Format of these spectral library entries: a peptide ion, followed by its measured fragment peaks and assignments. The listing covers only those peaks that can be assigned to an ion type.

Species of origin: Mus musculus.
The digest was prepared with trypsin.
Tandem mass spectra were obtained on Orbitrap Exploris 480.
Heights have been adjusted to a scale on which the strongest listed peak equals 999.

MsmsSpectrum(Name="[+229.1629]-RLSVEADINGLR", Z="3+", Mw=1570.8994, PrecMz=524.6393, x=[158.092,175.119,193.640,230.171,293.697,328.203,407.753,443.270,459.271,569.362,572.354,668.429,687.376,758.416,1000.569], h=[58,166,39,73,70,52,63,42,121,161,185,86,79,90,999], ion=["y1-NH3","y1","b1 2+","whole tag","b3 2+","y3-NH3","b5 2+","b6 2+","y4","b3-NH3","y5","b4-NH3","y6","y7","b7"])
Posterior probability: 0.99